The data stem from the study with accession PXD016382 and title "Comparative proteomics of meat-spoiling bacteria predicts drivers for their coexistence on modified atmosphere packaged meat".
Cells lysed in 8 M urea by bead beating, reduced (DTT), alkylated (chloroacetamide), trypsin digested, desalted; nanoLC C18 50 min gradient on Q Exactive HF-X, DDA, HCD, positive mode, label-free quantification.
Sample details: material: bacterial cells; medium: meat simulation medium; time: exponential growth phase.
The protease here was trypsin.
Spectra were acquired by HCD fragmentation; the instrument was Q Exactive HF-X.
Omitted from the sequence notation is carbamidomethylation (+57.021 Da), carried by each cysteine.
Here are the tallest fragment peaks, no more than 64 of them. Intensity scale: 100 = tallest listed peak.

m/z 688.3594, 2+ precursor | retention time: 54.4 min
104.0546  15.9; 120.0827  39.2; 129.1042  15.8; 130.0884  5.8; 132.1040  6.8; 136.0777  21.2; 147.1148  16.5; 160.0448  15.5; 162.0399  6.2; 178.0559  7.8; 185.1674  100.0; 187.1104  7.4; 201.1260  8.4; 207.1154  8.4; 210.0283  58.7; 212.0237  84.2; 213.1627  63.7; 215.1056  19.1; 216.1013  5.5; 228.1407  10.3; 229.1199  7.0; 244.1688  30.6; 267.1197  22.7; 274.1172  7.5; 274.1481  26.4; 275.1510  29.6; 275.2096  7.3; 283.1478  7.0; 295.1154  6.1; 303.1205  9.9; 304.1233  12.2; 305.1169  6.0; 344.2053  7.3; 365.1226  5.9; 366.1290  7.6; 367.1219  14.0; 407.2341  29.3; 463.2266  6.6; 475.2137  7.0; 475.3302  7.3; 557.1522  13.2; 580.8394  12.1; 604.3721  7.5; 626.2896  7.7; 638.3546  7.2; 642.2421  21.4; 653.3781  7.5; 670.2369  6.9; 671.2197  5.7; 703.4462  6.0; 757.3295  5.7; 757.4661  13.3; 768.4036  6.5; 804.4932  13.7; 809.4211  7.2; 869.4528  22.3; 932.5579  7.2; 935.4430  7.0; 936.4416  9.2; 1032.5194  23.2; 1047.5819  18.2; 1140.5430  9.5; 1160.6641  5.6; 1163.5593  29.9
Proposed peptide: LVMYTDFVYPK, 99%
Theoretical neutral mass: 1374.6894 Da
Mass error: +10.8 ppm
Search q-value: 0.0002
Observed mass: 1374.704 Da
Ions assigned: 104.0546 [imm(M)], 120.0827 [imm(F)], 129.1042 [y1-H2O], 130.0884 [y1-NH3], 136.0777 [imm(Y)], 147.1148 [y1], 185.1674 [a2], 213.1627 [b2], 244.1688 [y2], 344.2053 [b3], 407.2341 [y3], 463.2266 [internal TDFV], 653.3781 [y5], 768.4036 [y6], 869.4528 [y7], 1032.5194 [y8], 1163.5593 [y9]